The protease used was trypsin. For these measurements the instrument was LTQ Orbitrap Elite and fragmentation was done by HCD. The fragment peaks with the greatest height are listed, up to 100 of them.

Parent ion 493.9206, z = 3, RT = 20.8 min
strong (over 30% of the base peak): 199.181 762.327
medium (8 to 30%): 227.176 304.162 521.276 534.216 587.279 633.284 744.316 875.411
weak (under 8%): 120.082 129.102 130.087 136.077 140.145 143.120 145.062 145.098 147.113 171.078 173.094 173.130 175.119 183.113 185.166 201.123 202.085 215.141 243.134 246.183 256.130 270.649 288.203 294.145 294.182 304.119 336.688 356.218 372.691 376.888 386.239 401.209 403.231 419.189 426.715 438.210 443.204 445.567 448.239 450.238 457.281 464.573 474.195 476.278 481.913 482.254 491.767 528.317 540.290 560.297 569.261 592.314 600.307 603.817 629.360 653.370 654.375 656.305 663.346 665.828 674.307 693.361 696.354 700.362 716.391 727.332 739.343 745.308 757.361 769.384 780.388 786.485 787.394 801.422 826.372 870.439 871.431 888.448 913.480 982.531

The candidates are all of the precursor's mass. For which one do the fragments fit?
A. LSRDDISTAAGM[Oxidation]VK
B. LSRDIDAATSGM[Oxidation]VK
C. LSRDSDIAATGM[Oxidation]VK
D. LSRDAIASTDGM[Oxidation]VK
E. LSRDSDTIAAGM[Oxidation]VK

Answer: A
Matches among the b and y ions: 13 for A, 6 for B, 7 for C, 4 for D and 8 for E.

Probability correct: 99%
Explained peaks:
  129.102 y1-H2O
  130.087 y1-NH3
  147.113 y1
  173.130 a2
  183.113 b2-H2O
  201.123 b2
  246.183 y2
  294.145 b5++
  386.239 y4-CH4SO
  450.238 y4
  457.281 y5-CH4SO
  521.276 y5
  528.317 y6-CH4SO
  569.261 b5-H2O
  587.279 b5
  592.314 y6
  629.360 y7-CH4SO
  693.361 y7
  700.362 b6
  716.391 y8-CH4SO
  769.384 b7-H2O
  780.388 y8
  787.394 b7
  870.439 b8-H2O
  888.448 b8